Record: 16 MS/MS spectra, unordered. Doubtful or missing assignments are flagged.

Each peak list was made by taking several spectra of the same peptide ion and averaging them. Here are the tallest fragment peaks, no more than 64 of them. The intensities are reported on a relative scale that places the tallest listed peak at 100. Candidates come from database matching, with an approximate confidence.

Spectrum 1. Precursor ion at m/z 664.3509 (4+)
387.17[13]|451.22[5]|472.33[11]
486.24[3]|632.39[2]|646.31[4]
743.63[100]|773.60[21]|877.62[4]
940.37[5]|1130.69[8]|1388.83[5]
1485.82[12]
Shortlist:
#1 QM(+15.99)QVGGKDPLVPEENDKTTVIALR - 90%
Protein's organism: Escherichia coli
Stretches of unproven order: Q1-V11, N15-D16, T18-V20, I21-R24
Fragment annotation:
387.17: b3-NH3
451.22: y8++
472.33: y4
486.24: b4-NH3
743.63: y13++
773.60: y7
877.62: b16++
940.37: b9-NH3
1130.69: y10
1388.83: y12
1485.82: y13

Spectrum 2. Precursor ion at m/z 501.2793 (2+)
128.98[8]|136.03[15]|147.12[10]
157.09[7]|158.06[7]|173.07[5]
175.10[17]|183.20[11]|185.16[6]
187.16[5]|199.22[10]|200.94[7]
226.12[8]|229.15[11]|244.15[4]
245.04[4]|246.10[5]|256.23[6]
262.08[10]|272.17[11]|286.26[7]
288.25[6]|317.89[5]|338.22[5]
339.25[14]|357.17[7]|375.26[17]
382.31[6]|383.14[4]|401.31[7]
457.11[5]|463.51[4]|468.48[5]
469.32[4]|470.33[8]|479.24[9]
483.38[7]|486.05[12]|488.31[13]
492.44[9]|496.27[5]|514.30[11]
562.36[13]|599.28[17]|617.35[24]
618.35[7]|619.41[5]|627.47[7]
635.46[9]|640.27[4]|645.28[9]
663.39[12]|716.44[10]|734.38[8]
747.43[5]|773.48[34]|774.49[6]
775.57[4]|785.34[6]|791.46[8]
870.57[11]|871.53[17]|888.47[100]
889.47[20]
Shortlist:
#1 LN(+0.98)GVELLDK - 99%
Protein's organism: Escherichia coli
Stretches of unproven order: none
Fragment annotation:
147.12: y1
229.15: b2
244.15: y2-H2O
262.08: y2
286.26: b3
375.26: y3
470.33: y4-H2O
488.31: y4
492.44: parent-H2O++
496.27: b5-H2O
514.30: b5
617.35: y5
618.35: y5 13C
627.47: b6
716.44: y6
773.48: y7
774.49: y7 13C
888.47: y8
889.47: y8 13C

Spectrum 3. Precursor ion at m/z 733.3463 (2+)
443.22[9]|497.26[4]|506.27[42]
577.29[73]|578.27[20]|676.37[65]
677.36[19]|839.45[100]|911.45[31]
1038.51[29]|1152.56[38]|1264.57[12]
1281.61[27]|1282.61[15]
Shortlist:
#1 AIENQAYVAGC(+57.02)NR - 99%
Protein's organism: Escherichia coli
Stretches of unproven order: A1-I2, Q5-A6, G10-R13
Fragment annotation:
506.27: y4
577.29: y5
578.27: y5 13C
676.37: y6
677.36: y6 13C
839.45: y7
1038.51: y9
1152.56: y10
1264.57: y11-NH3
1281.61: y11
1282.61: y11 13C

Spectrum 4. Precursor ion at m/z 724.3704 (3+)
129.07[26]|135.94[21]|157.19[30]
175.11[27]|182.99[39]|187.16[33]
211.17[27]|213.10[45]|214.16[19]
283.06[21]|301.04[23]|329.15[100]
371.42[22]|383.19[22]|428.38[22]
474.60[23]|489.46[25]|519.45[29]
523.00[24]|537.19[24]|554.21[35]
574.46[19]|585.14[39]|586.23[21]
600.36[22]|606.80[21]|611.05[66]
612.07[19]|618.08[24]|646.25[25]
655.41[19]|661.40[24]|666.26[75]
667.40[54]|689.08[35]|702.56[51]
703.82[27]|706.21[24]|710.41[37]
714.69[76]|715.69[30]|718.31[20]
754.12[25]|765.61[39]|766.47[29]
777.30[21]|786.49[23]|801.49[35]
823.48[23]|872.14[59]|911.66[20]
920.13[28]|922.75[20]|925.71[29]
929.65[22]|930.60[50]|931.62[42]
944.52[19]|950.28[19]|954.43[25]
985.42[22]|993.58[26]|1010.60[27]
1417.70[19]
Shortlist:
#1 DVN(+0.98)VPDIGSDEVEVTEILVK - 90%
Protein's organism: Escherichia coli
Stretches of unproven order: D1-V4, D6-I7, G8-V12, T15-K20
Fragment annotation:
129.07: y1-H2O
187.16: a2
702.56: y6
801.49: y7
823.48: y15++
872.14: y16++
930.60: y8
1417.70: y13

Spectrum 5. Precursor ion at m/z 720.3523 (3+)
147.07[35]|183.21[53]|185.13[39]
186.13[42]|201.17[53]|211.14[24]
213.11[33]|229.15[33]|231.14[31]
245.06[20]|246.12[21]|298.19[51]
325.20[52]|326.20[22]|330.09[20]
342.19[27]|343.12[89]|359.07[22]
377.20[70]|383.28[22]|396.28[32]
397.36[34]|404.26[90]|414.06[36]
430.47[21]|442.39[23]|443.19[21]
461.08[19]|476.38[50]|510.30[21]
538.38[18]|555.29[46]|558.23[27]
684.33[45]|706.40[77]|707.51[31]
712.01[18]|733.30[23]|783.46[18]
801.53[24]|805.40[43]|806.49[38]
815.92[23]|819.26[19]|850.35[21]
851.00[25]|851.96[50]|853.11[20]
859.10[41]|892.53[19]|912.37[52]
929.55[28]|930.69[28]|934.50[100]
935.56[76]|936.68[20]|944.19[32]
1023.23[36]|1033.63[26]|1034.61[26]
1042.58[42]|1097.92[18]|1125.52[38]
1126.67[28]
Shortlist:
#1 EVN(+0.98)VPDIGGDEVEVTEVMVK - 99%
Protein's organism: Escherichia coli
Stretches of unproven order: E1-V2, N3-V4, P5-E11, T15-E16
Fragment annotation:
147.07: y1
201.17: a2
211.14: b2-H2O
229.15: b2
246.12: y2
377.20: y3
476.38: y4
706.40: y6
707.51: y6 13C
801.53: y15-H2O++
805.40: y7
859.10: y16++
934.50: y8
935.56: y8 13C
1033.63: y9

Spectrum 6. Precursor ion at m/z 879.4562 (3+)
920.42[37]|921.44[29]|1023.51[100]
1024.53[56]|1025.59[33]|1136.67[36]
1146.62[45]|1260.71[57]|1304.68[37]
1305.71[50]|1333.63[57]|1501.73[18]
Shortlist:
#1 IYDQMLRPEWPALGSVQYTIQK - 60%
Fragment annotation:
920.42: b7
1023.51: y9
1024.53: y9 13C
1136.67: y10
1146.62: b9
1304.68: y12

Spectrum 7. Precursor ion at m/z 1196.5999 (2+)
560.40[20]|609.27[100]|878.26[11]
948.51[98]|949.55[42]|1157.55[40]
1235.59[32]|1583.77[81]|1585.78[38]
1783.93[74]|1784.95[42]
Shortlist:
#1 DHGSLVSLSNFSTVGSLMGNLTR - 60%
Fragment annotation:
560.40: y5
609.27: b6
878.26: b9-H2O
948.51: y9
949.55: y9 13C
1157.55: b11
1235.59: y12
1583.77: y15
1783.93: y17
1784.95: y17 13C

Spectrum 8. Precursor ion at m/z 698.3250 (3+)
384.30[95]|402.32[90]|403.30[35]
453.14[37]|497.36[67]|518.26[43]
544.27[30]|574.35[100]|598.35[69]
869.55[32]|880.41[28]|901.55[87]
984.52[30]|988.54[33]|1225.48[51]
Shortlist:
#1 GSAEAQYC(+57.02)ELDVVPGDLNR - 90%
Protein's organism: Escherichia coli
Stretches of unproven order: G1-Q6, Y7-L10, V12-P14, G15-D16, L17-R19
Fragment annotation:
384.30: y3-H2O
402.32: y3
403.30: y3 13C
544.27: b6
574.35: y5
869.55: y8
984.52: y9

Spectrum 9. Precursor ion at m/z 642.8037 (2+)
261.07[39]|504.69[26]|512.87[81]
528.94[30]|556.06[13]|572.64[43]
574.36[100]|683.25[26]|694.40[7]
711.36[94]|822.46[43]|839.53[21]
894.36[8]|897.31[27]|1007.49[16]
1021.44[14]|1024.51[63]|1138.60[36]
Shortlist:
#1 MEGQQHGEQLK - 99%
Protein's organism: Escherichia coli
Stretches of unproven order: M1-E2, G3-Q4, Q5-H6, G7-E8, Q9-L10
Fragment annotation:
261.07: b2
512.87: y9++
556.06: b5-H2O
574.36: y5
683.25: a6
711.36: y6 or b6
822.46: y7-NH3
839.53: y7
897.31: b8
1007.49: b9-H2O or y9-NH3
1024.51: y9
1138.60: b10

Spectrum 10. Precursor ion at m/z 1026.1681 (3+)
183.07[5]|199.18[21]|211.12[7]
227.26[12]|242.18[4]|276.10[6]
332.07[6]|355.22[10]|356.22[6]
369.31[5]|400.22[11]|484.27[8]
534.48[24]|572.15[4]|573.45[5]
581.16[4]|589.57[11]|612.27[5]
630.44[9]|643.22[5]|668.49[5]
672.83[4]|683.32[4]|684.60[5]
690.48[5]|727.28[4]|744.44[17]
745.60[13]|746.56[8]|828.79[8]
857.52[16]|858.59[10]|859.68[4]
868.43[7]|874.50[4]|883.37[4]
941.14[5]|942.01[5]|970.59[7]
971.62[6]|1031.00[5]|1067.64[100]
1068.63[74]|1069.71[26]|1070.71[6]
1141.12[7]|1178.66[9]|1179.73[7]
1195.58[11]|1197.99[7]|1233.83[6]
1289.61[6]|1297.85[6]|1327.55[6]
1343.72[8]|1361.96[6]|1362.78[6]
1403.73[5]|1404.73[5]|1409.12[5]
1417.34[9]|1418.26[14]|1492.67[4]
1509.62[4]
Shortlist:
#1 LIQEQADASHYFSDEFQPLLNTEGPVK - 99%
Protein's organism: Escherichia coli
Stretches of unproven order: Q5-A6, D7-F12, S13-F16, T22-E23, G24-K27
Fragment annotation:
199.18: a2
227.26: b2
355.22: b3
400.22: y4
484.27: b4
534.48: y10++
630.44: y6
683.32: b6
744.44: y7
828.79: y15-H2O++ or y15-NH3++
857.52: y8
858.59: y8 13C
970.59: y9
1067.64: y10
1068.63: y10 13C
1178.66: y11-NH3
1179.73: y11-NH3 13C
1195.58: y11
1361.96: y24++
1403.73: b12
1404.73: b12 13C

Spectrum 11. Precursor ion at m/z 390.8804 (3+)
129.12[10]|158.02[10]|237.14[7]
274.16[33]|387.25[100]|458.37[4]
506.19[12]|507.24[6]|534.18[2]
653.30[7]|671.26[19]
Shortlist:
#1 N(+0.98)GVHDFILVR - 90%
Protein's organism: Escherichia coli
Stretches of unproven order: N1-F6, V9-R10
Fragment annotation:
158.02: y1-NH3
274.16: y2
387.25: y3
506.19: b5-H2O
653.30: b6-H2O
671.26: b6

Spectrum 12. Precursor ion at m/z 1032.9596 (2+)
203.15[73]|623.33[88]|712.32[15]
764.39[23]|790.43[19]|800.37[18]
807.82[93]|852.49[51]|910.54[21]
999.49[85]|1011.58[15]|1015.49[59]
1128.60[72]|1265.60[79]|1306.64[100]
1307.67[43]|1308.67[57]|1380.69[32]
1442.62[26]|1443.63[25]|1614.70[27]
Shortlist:
#1 MVGYSFDHEFNDTFTVR - 99%
Protein's organism: Escherichia coli
Stretches of unproven order: M1-Y4, N11-D12, T13-R17
Fragment annotation:
203.15: a2
623.33: y5
764.39: y12++
800.37: b7
807.82: y13++
852.49: y7
999.49: y8
1128.60: y9
1265.60: y10
1380.69: y11
1442.62: b12
1443.63: b12 13C
1614.70: y13

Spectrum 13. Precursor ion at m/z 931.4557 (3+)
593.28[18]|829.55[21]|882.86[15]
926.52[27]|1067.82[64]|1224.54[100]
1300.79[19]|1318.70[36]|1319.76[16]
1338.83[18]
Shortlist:
#1 EAFSHSGLDFLNHLSKDETAEGFLK - 60%
Fragment annotation:
593.28: y5
829.55: b8
926.52: b9-H2O
1067.82: y19++
1224.54: y11
1318.70: b12
1319.76: b12 13C

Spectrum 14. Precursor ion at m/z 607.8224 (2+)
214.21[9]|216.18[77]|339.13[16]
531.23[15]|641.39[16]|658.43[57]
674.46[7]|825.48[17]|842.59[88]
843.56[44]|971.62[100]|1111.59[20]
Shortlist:
#1 NEEIAQAAAAVK - 90%
Protein's organism: Escherichia coli
Stretches of unproven order: N1-E2, I4-A5, Q6-K12
Fragment annotation:
216.18: a2
641.39: y7-NH3
658.43: y7
825.48: y9-NH3
842.59: y9
843.56: y9 13C
971.62: y10

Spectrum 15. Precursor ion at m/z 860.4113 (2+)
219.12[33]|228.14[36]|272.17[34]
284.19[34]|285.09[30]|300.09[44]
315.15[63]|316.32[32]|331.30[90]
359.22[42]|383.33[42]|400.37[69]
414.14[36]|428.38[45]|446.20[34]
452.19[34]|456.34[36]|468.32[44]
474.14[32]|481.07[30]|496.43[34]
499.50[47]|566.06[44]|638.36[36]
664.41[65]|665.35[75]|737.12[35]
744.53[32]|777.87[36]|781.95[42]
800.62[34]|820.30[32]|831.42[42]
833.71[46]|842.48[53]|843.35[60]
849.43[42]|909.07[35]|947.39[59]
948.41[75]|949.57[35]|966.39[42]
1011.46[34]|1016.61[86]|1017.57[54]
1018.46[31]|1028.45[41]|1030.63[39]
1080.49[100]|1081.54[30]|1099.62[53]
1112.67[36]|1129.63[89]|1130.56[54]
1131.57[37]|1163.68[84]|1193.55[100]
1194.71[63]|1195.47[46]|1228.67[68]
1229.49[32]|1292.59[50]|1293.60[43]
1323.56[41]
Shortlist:
#1 GAGEIVLNMM(+15.99)NQDGVR - 75%
#2 GAGEIVLNM(+15.99)MNQDGVR - 25%
Protein's organism: Escherichia coli
Fragment annotation for the leading candidate:
315.15: b4
331.30: y3
428.38: b5
446.20: y4
966.39: y8
1080.49: y9
1081.54: y9 13C
1193.55: y10
1194.71: y10 13C
1292.59: y11
1293.60: y11 13C

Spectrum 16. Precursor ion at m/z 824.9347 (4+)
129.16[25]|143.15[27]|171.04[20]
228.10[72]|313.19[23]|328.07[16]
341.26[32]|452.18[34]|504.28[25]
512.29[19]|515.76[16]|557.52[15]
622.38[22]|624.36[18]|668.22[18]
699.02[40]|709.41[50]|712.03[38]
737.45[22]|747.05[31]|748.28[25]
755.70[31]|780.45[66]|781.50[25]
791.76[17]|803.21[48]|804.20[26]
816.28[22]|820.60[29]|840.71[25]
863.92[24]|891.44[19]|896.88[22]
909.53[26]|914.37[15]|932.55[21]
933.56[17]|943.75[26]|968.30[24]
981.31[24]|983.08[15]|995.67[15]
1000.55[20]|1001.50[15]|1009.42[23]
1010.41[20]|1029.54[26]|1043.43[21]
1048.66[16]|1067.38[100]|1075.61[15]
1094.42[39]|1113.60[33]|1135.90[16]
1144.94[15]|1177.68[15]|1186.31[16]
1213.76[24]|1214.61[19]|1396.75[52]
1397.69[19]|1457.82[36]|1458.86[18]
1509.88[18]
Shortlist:
#1 AVVNLNRFDLAMLKPFMPETTQASGIFTGK - 90%
Protein's organism: Escherichia coli
Stretches of unproven order: A1-V2, V3-D9, L10-A11, M12-L13, K14-M17, P18-E19, T21-Q22, G25-I26, F27-K30
Fragment annotation:
129.16: y1-H2O
143.15: a2
171.04: b2
452.18: y4
515.76: b9++
622.38: y6
709.41: y7
780.45: y8
781.50: y8 13C
820.60: parent-H2O++++
891.44: y9-NH3
981.31: b17++
1009.42: y10
1029.54: b9 or b18++
1094.42: b19++
1144.94: b20++
1186.31: b21-H2O++
1213.76: b11
1214.61: b11 13C
1457.82: b13
1458.86: b13 13C

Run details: Biological source: Escherichia coli. Fragmented by HCD. Fragment tolerance: 0.5 m/z.